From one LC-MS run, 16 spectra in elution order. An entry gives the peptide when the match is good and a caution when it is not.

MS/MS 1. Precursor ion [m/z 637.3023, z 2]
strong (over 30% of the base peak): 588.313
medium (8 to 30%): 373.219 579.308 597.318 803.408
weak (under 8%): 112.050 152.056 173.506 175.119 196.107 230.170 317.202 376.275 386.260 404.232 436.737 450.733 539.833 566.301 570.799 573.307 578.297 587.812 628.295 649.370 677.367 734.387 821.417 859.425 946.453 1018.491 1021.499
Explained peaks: [(175.119, "y1"), (373.219, "y3"), (317.202, "b1"), (404.232, "b2"), (578.297, "b4"), (677.367, "b5"), (734.387, "b6"), (859.425, "y9-H3PO4"), (803.408, "b7-H3PO4"), (649.370, "a5"), (588.313, "parent-H3PO4^2"), (628.295, "parent-H2O^2"), (230.170, "whole tag")]
Proposed peptide: (+229.16)-SSSSVGS(+79.97)PTR, probability 0.98
Error: -1.1 ppm
Organism: Homo sapiens
Precursor neutral mass: 1272.590 Da
Order taken from the database: P8-T9

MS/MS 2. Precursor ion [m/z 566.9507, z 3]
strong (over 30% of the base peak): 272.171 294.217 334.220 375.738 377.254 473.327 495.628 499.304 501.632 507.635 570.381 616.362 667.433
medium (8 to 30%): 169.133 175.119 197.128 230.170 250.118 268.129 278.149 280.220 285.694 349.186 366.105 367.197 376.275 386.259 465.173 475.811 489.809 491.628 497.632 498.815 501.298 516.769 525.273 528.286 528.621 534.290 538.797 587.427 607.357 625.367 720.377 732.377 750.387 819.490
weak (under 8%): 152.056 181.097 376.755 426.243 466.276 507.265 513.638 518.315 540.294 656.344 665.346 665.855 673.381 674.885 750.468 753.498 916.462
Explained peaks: [(175.119, "y1"), (272.171, "y2"), (587.427, "b1"), (294.217, "b1^2"), (426.243, "b3^2"), (538.797, "b5^2"), (525.273, "y5-H3PO4"), (750.387, "y7-H3PO4"), (753.498, "b3-H3PO4"), (377.254, "b3-H3PO4^2"), (489.809, "b5-H3PO4^2"), (665.346, "b8-H3PO4^2"), (534.290, "parent-H3PO4^3"), (230.170, "whole tag")]
Proposed peptide: (+229.16)-K(+229.16)PS(+79.97)PQPSS(+79.97)PR, probability 0.85; alternatively (+229.16)-K(+229.16)PS(+79.97)PQPS(+79.97)SPR, probability 0.15
These differ only in where the modification sits.
Error: -0.4 ppm
Organism: Homo sapiens
Precursor neutral mass: 1697.830 Da
Order taken from the database: P2-S3, P4-Q5, P6-S8

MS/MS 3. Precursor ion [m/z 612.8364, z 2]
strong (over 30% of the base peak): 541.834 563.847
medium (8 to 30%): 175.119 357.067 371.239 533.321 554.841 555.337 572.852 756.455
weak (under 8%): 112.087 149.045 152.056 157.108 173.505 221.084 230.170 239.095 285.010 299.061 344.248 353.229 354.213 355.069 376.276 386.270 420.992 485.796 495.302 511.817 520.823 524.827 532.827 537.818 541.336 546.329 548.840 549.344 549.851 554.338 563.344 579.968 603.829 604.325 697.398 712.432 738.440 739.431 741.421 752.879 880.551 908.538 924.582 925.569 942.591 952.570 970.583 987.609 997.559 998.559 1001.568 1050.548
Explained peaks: [(175.119, "y1"), (371.239, "y3"), (386.270, "b1"), (1050.548, "b7"), (157.108, "y1-H2O"), (353.229, "y3-H2O"), (354.213, "y3-NH3"), (741.421, "y7-H3PO4"), (756.455, "b5-H3PO4"), (952.570, "b7-H3PO4"), (563.847, "parent-H3PO4^2"), (603.829, "parent-H2O^2"), (604.325, "parent-NH3^2"), (112.087, "Imm-R-NH3"), (230.170, "whole tag")]
Proposed peptide: (+229.16)-RLSTS(+79.97)PVR, probability 0.85
Error: -0.6 ppm
Organism: Homo sapiens
Precursor neutral mass: 1223.658 Da
Order taken from the database: L2-S5, P6-V7

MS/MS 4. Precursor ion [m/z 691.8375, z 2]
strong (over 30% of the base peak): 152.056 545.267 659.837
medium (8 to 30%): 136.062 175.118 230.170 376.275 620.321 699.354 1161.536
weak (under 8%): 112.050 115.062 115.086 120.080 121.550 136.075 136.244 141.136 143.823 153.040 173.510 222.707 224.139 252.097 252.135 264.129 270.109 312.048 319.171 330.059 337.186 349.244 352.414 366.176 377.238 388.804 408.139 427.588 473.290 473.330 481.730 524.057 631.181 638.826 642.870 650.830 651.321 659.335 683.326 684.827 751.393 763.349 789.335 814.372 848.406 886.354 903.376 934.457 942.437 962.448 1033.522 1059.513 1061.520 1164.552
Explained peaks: [(175.118, "y1"), (763.349, "y7"), (377.238, "b1"), (620.321, "b3"), (848.406, "b6"), (962.448, "b7"), (1061.520, "b8"), (699.354, "y7-CH4SO"), (814.372, "y8-CH4SO"), (942.437, "y9-CH4SO"), (659.335, "b4-H2O"), (349.244, "a1"), (934.457, "a7"), (1033.522, "a8"), (659.837, "parent-CH4SO^2"), (683.326, "parent-NH3^2"), (120.080, "Imm-F"), (230.170, "whole tag")]
Proposed peptide: (+229.16)-FQDGGNNVM(+15.99)R, probability 0.90
Error: -0.5 ppm
Organism: Homo sapiens
Precursor neutral mass: 1381.660 Da
Order taken from the database: Q2-D3, G4-N6

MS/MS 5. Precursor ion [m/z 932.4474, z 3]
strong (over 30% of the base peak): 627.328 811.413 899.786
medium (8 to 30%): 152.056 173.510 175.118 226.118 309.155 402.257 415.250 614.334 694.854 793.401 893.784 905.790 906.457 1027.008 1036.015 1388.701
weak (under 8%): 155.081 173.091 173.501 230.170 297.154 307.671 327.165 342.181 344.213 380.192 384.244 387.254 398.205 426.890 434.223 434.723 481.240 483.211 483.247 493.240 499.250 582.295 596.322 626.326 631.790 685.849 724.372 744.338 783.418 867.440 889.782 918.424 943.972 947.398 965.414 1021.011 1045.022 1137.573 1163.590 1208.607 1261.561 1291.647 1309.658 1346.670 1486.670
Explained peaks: [(175.118, "y1"), (402.257, "y3"), (614.334, "y5"), (307.671, "y5^2"), (965.414, "y8"), (483.211, "y8^2"), (1261.561, "y11"), (1486.670, "y14"), (344.213, "b2"), (415.250, "b3"), (627.328, "b5"), (724.372, "b6"), (811.413, "b7"), (1137.573, "b11"), (1208.607, "b12"), (1309.658, "b13"), (384.244, "y3-H2O"), (596.322, "y5-H2O"), (342.181, "y6-H3PO4^2"), (867.440, "y8-H3PO4"), (947.398, "y8-H2O"), (434.223, "y8-H3PO4^2"), (1163.590, "y11-H3PO4"), (582.295, "y11-H3PO4^2"), (694.854, "y14-H3PO4^2"), (943.972, "y20-H3PO4^2"), (1036.015, "y22-H3PO4^2"), (793.401, "b7-H2O"), (1291.647, "b13-H2O"), (1388.701, "b14-H2O"), (387.254, "a3"), (783.418, "a7"), (899.786, "parent-H3PO4^3"), (155.081, "internal PG"), (173.091, "internal AT"), (226.118, "internal QP"), (297.154, "internal PAQ"), (327.165, "internal PGAT"), (398.205, "internal PGATA"), (481.240, "internal PAQPS"), (499.250, "internal PGATAT"), (230.170, "whole tag"), (434.723, "y8-H3PO4^2 M+1")]
Proposed peptide: (+229.16)-GGAPDPSPGATATPGAPAQPSS(+79.97)PDARR, probability 0.90; alternatively (+229.16)-GGAPDPSPGATATPGAPAQPS(+79.97)SPDARR, probability 0.05
These differ only in where the modification sits.
Error: -1.2 ppm
Organism: Homo sapiens
Precursor neutral mass: 2794.320 Da
Order taken from the database: G1-G2, P4-D5, P8-T11, P14-A16, P17-Q19, P20-S22, P23-D24, A25-R26

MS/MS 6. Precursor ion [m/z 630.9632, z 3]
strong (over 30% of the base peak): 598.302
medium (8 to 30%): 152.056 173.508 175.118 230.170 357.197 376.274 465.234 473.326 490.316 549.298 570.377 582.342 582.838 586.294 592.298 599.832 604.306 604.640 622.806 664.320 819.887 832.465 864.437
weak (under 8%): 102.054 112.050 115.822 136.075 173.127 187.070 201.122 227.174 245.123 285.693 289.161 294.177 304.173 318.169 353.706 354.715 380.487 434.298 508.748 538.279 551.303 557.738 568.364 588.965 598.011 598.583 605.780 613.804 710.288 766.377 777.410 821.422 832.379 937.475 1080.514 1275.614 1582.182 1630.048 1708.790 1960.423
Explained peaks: [(175.118, "y1"), (549.298, "y5"), (664.320, "y6"), (777.410, "y7"), (864.437, "y8"), (1080.514, "y10"), (294.177, "b3^2"), (557.738, "b8^2"), (245.123, "y2-NH3"), (357.197, "b5-H3PO4^2"), (465.234, "b7-H3PO4^2"), (508.748, "b8-H3PO4^2"), (622.806, "b10-H3PO4^2"), (766.377, "b13-H3PO4^2"), (598.302, "parent-H3PO4^3"), (230.170, "whole tag")]
Proposed peptide: (+229.16)-SNRGS(+79.97)TDSLDSLSSR, probability 0.95; alternatively (+229.16)-S(+79.97)NRGSTDSLDSLSSR, probability 0.05
These differ only in where the modification sits.
Error: -0.3 ppm
Organism: Homo sapiens
Precursor neutral mass: 1889.868 Da
Order taken from the database: S1-R3, G4-S5, T6-D7, S11-S14

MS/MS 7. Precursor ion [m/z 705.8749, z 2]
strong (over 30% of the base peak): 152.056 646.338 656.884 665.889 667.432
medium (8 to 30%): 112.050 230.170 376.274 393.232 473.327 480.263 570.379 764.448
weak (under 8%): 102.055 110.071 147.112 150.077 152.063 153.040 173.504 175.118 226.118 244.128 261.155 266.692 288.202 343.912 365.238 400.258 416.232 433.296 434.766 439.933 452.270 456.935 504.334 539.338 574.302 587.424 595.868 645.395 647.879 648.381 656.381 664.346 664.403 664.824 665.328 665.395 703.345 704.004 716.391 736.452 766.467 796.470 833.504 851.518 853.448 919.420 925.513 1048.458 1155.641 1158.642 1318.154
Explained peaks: [(376.274, "y1"), (473.327, "y2"), (570.379, "y3"), (667.432, "y4"), (393.232, "b1"), (480.263, "b2"), (736.452, "y5-H3PO4"), (833.504, "y6-H3PO4"), (646.338, "b4-H3PO4"), (365.238, "a1"), (452.270, "a2"), (656.884, "parent-H3PO4^2"), (230.170, "whole tag")]
Proposed peptide: (+229.16)-YSPS(+79.97)PPPK(+229.16), probability 0.98
Error: -0.6 ppm
Organism: Homo sapiens
Precursor neutral mass: 1409.735 Da
Order taken from the database: P3-S4

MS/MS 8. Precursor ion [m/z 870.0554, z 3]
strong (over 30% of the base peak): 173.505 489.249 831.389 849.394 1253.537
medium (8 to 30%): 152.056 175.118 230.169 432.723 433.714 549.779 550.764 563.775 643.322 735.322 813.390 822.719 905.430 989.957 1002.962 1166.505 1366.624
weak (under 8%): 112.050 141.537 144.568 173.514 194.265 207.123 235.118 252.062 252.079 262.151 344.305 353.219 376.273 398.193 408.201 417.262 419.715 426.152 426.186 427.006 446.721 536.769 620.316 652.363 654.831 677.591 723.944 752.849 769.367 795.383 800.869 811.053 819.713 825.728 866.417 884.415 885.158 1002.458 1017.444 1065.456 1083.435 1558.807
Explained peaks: [(175.118, "y1"), (262.151, "y2"), (735.322, "y7"), (905.430, "y9"), (1065.456, "y10"), (1166.505, "y11"), (1253.537, "y12"), (1366.624, "y13"), (800.869, "y15^2"), (849.394, "y16^2"), (489.249, "b3"), (643.322, "b5"), (831.389, "y8-NH3"), (813.390, "b7-H3PO4"), (207.123, "internal PH-CO"), (235.118, "internal PH"), (230.169, "whole tag")]
Proposed peptide: (+229.16)-GSDPGTS(+79.97)PPHLSTC(+57.02)GLGTGEESR, probability 0.90; alternatively (+229.16)-GSDPGT(+79.97)SPPHLSTC(+57.02)GLGTGEESR, probability 0.05
These differ only in where the modification sits.
Error: -1.2 ppm
Organism: Homo sapiens
Precursor neutral mass: 2607.144 Da
Order taken from the database: G1-D3, P4-G5, T6-S7, P9-H10, G15-L16, G17-E21

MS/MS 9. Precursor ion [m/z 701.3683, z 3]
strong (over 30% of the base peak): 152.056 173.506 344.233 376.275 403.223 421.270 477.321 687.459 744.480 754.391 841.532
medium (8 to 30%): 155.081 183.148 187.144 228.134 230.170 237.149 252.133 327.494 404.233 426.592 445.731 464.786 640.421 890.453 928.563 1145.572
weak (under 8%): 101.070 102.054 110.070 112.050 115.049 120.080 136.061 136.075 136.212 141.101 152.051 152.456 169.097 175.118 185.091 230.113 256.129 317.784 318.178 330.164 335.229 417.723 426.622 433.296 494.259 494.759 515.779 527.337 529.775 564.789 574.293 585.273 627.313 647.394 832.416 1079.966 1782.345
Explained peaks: [(376.275, "y1"), (477.321, "y2"), (687.459, "y4"), (344.233, "y4^2"), (744.480, "y5"), (841.532, "y6"), (421.270, "y6^2"), (928.563, "y7"), (464.786, "y7^2"), (404.233, "b2"), (335.229, "y4-H2O^2"), (754.391, "b6-H3PO4"), (141.101, "internal PA-CO"), (155.081, "internal PG"), (169.097, "internal PA"), (185.091, "internal SP"), (252.133, "internal PGP"), (256.129, "internal PAS"), (230.170, "whole tag")]
Proposed peptide: (+229.16)-SSPPSS(+79.97)PGPASPGPLTK(+229.16), probability 0.70; alternatively (+229.16)-SSPPS(+79.97)SPGPASPGPLTK(+229.16), probability 0.25
These differ only in where the modification sits.
Organism: Homo sapiens
Precursor neutral mass: 2101.083 Da

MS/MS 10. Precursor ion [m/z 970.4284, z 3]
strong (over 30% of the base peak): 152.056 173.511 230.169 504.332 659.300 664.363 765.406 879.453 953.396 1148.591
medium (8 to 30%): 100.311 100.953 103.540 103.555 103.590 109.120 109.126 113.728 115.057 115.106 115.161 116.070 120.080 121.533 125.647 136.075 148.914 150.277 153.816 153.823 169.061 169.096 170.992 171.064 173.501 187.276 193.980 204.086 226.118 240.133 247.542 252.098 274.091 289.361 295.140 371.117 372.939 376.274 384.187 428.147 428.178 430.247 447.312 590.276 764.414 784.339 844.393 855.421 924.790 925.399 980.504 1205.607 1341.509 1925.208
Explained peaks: [(376.274, "y1"), (447.312, "y2"), (504.332, "y3"), (664.363, "y4"), (765.406, "y5"), (879.453, "y6"), (980.504, "y7"), (1148.591, "y9"), (1205.607, "y10"), (430.247, "b2"), (590.276, "b3"), (953.396, "b6"), (1341.509, "b10"), (659.300, "b4-H3PO4"), (855.421, "b6-H3PO4"), (925.399, "a6"), (169.096, "internal PA"), (226.118, "internal GPA"), (384.187, "internal PATN"), (120.080, "Imm-F"), (230.169, "whole tag")]
Proposed peptide: (+229.16)-EAC(+57.02)S(+79.97)PVSEGDEFSGPATNTC(+57.02)GAK(+229.16), probability 0.99
Error: -1.0 ppm
Organism: Homo sapiens
Precursor neutral mass: 2908.263 Da
Order taken from the database: E1-A2, S4-V6, S7-D10, E11-S13, P15-A16

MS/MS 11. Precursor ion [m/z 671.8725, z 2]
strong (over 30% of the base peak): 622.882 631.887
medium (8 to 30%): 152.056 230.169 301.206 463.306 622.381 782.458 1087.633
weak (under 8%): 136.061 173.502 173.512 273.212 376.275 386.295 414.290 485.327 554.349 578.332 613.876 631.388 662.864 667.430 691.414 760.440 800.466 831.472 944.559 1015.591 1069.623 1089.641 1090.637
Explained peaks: [(376.275, "y1"), (463.306, "y2"), (578.332, "y3"), (691.414, "y4"), (301.206, "b1"), (414.290, "b2"), (485.327, "b3"), (760.440, "y5-H3PO4"), (831.472, "y6-H3PO4"), (944.559, "y7-H3PO4"), (554.349, "b4-H3PO4"), (667.430, "b5-H3PO4"), (782.458, "b6-H3PO4"), (273.212, "a1"), (386.295, "a2"), (622.882, "parent-H3PO4^2"), (662.864, "parent-H2O^2"), (230.169, "whole tag")]
Proposed peptide: (+229.16)-ALAS(+79.97)IDSK(+229.16), probability 0.99
Error: -0.5 ppm
Organism: Homo sapiens
Precursor neutral mass: 1341.730 Da
Order taken from the database: none

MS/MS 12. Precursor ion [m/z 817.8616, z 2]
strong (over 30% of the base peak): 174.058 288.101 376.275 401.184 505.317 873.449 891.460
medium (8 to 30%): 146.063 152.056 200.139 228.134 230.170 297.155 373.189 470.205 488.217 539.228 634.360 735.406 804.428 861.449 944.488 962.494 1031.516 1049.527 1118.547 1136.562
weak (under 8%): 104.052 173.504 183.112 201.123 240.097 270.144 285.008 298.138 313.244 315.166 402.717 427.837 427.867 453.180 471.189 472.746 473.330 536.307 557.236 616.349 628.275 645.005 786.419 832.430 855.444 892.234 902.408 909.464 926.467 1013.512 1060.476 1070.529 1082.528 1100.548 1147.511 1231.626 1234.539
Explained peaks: [(376.275, "y1"), (505.317, "y2"), (634.360, "y3"), (735.406, "y4"), (902.408, "y5"), (1060.476, "y7"), (1147.511, "y8"), (1234.539, "y9"), (174.058, "b1"), (288.101, "b2"), (401.184, "b3"), (488.217, "b4"), (616.349, "y3-H2O"), (804.428, "y5-H3PO4"), (891.460, "y6-H3PO4"), (962.494, "y7-H3PO4"), (1049.527, "y8-H3PO4"), (1136.562, "y9-H3PO4"), (470.205, "b4-H2O"), (471.189, "b4-NH3"), (557.236, "b5-H2O"), (628.275, "b6-H2O"), (146.063, "a1"), (373.189, "a3"), (183.112, "internal LS-H2O"), (200.139, "internal NL-CO"), (201.123, "internal LS"), (228.134, "internal NL"), (297.155, "internal NLS-H2O"), (315.166, "internal NLS"), (104.052, "Imm-M"), (230.170, "whole tag")]
Proposed peptide: (+42.01)-MNLSSASS(+79.97)TEEK(+229.16), probability 0.98
Error: -1.4 ppm
Organism: Homo sapiens
Precursor neutral mass: 1633.709 Da
Order taken from the database: A6-S7

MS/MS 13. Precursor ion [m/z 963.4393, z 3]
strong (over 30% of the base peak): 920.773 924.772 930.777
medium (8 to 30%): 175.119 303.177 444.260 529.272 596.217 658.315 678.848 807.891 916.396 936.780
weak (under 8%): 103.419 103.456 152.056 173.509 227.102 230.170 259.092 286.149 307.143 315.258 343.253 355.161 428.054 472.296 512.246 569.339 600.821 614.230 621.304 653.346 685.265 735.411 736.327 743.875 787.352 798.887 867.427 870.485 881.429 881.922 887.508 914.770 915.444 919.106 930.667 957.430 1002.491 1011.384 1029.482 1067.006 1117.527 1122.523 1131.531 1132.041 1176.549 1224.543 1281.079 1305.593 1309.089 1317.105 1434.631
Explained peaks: [(175.119, "y1"), (303.177, "y2"), (529.272, "y4"), (658.315, "y5"), (787.352, "y6"), (916.396, "y7"), (1029.482, "y8"), (1176.549, "y9"), (1305.593, "y10"), (1434.631, "y11"), (343.253, "b1"), (472.296, "b2"), (887.508, "b6"), (444.260, "b6^2"), (600.821, "b9^2"), (286.149, "y2-NH3"), (512.246, "y4-NH3"), (1224.543, "y21-H3PO4^2"), (870.485, "b6-NH3"), (678.848, "b11-H3PO4^2"), (807.891, "b13-H3PO4^2"), (881.429, "b14-H3PO4^2"), (1002.491, "b16-H3PO4^2"), (1067.006, "b17-H3PO4^2"), (1131.531, "b18-H3PO4^2"), (315.258, "a1"), (930.777, "parent-H3PO4^3"), (957.430, "parent-H2O^3"), (227.102, "internal EP"), (259.092, "internal EE"), (355.161, "internal PEQ"), (230.170, "whole tag"), (1132.041, "b18-H3PO4^2 M+1")]
Proposed peptide: (+229.16)-LESTARPSESS(+79.97)EEFLEEEPEQR, probability 0.60; alternatively (+229.16)-LESTARPSES(+79.97)SEEFLEEEPEQR, probability 0.30
These differ only in where the modification sits.
Organism: Homo sapiens
Precursor neutral mass: 2887.296 Da

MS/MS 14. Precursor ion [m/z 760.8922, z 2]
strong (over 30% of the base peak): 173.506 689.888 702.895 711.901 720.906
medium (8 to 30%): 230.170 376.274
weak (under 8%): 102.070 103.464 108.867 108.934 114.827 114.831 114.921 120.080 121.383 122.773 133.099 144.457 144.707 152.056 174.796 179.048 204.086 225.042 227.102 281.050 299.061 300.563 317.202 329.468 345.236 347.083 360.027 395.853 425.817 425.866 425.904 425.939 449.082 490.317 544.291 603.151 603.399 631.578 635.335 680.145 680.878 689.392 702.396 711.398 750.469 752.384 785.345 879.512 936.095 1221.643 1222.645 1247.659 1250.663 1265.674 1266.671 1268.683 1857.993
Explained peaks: [(376.274, "y1"), (490.317, "y2"), (603.399, "y3"), (750.469, "y4"), (879.512, "y5"), (317.202, "b1"), (544.291, "b4-H3PO4"), (711.901, "parent-H3PO4^2"), (120.080, "Imm-F"), (230.170, "whole tag")]
Proposed peptide: (+229.16)-SGTS(+79.97)EFLNK(+229.16), probability 0.80; alternatively (+229.16)-SGT(+79.97)SEFLNK(+229.16), probability 0.15
These differ only in where the modification sits.
Organism: Homo sapiens
Precursor neutral mass: 1519.770 Da

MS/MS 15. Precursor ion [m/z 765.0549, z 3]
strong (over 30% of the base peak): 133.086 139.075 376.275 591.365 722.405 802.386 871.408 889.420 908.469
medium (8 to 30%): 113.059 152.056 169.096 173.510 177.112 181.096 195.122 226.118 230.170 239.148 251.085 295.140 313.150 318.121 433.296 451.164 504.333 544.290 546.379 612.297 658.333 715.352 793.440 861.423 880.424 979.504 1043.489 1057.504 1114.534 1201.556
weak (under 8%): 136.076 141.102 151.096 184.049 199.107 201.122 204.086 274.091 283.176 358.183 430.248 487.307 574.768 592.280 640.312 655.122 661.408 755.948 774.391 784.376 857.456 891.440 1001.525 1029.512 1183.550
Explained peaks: [(376.275, "y1"), (504.333, "y2"), (591.365, "y3"), (722.405, "y4"), (793.440, "y5"), (908.469, "y6"), (979.504, "y7"), (430.248, "b2"), (544.290, "b3"), (658.333, "b4"), (715.352, "b5"), (802.386, "b6"), (889.420, "b7"), (1057.504, "b9"), (1114.534, "b10"), (1201.556, "b11"), (487.307, "y2-NH3"), (891.440, "y6-NH3"), (784.376, "b6-H2O"), (871.408, "b7-H2O"), (1183.550, "b11-H2O"), (774.391, "a6"), (861.423, "a7"), (1029.512, "a9"), (141.102, "internal PA-CO"), (169.096, "internal PA"), (201.122, "internal SL"), (226.118, "internal PAG"), (313.150, "internal SPAG"), (230.170, "whole tag")]
Proposed peptide: (+229.16)-EANNGSSPAGSLADAMSQK(+229.16), probability 0.99
Error: +0.3 ppm
Organism: Homo sapiens
Precursor neutral mass: 2292.143 Da
Order taken from the database: E1-A2, P8-A9

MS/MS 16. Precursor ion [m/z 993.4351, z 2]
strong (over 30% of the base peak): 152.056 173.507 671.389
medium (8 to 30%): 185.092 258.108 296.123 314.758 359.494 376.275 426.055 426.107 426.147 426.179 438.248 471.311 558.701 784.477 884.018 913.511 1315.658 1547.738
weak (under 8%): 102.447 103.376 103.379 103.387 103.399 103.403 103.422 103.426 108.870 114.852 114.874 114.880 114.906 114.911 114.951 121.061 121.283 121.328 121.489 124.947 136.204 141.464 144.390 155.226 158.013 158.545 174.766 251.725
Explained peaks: [(471.311, "b2"), (671.389, "b4"), (784.477, "b5"), (913.511, "b6"), (1315.658, "b10"), (185.092, "y2-H3PO4")]
Proposed peptide: (+229.16)-QLAELETEDGMQES(+79.97)P, probability 0.90
Error: +0.8 ppm
Organism: Homo sapiens
Precursor neutral mass: 1984.856 Da
Order taken from the database: Q1-L2, A3-E4, T7-G10, M11-P15

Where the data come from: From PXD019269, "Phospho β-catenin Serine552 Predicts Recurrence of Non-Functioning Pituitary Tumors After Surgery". The analysed material came from Homo sapiens. Conditions of this sample: material: pituitary tumour tissue; clinical group: non-functioning pituitary tumour; extract: TiO2 phosphopeptide enrichment; tmt channels: non-invasive/non-recurrent (126), invasive (127, 129), recurrent (130); fraction: bRPLC fraction 4. The protease used was trypsin. Acquired on LTQ Orbitrap with HCD.